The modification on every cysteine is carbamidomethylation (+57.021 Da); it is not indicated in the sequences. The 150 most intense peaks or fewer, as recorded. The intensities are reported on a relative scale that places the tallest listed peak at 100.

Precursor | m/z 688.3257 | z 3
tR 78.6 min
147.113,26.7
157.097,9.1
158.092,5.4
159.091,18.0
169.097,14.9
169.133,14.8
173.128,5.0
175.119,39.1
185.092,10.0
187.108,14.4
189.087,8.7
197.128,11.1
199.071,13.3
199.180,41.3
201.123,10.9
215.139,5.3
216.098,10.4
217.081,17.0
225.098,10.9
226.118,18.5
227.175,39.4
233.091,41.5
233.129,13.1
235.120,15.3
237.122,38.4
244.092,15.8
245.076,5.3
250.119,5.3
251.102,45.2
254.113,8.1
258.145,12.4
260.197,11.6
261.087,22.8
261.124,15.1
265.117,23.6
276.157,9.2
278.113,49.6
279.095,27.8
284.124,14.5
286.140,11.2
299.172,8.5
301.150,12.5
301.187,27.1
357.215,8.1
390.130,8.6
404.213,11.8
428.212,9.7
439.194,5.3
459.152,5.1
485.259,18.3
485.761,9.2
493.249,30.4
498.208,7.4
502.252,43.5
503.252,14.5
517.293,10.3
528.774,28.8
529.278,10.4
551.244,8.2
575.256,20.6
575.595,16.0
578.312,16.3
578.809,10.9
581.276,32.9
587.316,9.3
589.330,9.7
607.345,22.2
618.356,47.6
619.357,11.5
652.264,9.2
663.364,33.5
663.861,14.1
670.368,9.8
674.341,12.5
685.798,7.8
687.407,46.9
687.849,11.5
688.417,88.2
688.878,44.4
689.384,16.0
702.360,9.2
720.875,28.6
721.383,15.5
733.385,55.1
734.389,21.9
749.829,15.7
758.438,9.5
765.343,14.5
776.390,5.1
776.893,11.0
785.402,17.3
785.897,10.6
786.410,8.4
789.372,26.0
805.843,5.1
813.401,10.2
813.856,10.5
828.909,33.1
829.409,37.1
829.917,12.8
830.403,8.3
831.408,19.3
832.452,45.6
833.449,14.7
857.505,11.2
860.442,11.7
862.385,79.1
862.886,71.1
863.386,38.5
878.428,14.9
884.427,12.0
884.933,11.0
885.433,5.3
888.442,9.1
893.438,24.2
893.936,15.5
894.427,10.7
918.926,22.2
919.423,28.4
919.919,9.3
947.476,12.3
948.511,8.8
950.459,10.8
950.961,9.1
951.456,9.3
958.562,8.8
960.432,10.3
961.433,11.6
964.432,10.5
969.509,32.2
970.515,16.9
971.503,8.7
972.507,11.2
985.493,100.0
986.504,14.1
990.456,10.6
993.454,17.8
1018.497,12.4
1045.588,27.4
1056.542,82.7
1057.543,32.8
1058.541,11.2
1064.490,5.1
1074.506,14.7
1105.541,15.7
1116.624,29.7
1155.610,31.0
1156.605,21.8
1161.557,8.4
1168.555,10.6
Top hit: YNESEDGLVSHVDGSVISR, 0.99
Chemical formula: C86H135N25O34
Bonds covered: 13 of 18
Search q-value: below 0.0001
From protein: Nectin-3 (Nectin3, Q9JLB9)
Location: 526-544
Species: Mus musculus
Measured neutral mass: 2061.955 Da
Residues the ladder does not order: G7-L8, G14-S18
Fragment ions: 175.12: y1 | 618.36: y6 | 733.39: y7 | 832.45: y8 | 969.51: y9 | 485.26: y9(2+) | 1056.54: y10 | 528.77: y10(2+) | 1155.61: y11 | 578.31: y11(2+) | 663.36: y13(2+) | 720.88: y14(2+) | 785.40: y15(2+) | 828.91: y16(2+) | 893.44: y17(2+) | 950.46: y18(2+) | 278.11: b2 | 158.09: y1-NH3 | 776.39: y15-H2O(2+) | 884.43: y17-H2O(2+) | 261.09: b2-NH3 | 390.13: b3-NH3 | 250.12: a2 | 286.14: internal-DGL | 357.22: internal-GLVS | 439.19: internal-SHVD | 485.76: y9(2+) iso1 | 529.28: y10(2+) iso1 | 578.81: y11(2+) iso1 | 619.36: y6 iso1 | 663.86: y13(2+) iso1 | 721.38: y14(2+) iso1 | 734.39: y7 iso1 | 829.41: y16(2+) iso1 | 829.92: y16(2+) iso2 | 833.45: y8 iso1 | 884.93: y17-H2O(2+) iso1 | 885.43: y17-H2O(2+) iso2 | 893.94: y17(2+) iso1 | 950.96: y18(2+) iso1 | 951.46: y18(2+) iso2 | 970.52: y9 iso1 | 1057.54: y10 iso1 | 1058.54: y10 iso2 | 1156.61: y11 iso1
Apparently also in the isolation window: YPASTVQILGAEK (2+, m/z 688.88): 147.11: y1 | 261.12: b2 | 276.16: y2 | 404.21: y4 | 758.44: y7 | 857.51: y8 | 958.56: y9 | 1045.59: y10 | 1116.62: y11

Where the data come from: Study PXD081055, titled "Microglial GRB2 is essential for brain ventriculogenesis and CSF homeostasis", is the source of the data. Species sampled: Mus musculus. Sample conditions: material: whole brain; genotype: microglia-specific Grb2 knockout (Cx3cr1-Cre Grb2 fl/fl); health: hydrocephalus. Protease: trypsin. Spectra were acquired by HCD fragmentation; the instrument was Q Exactive Plus.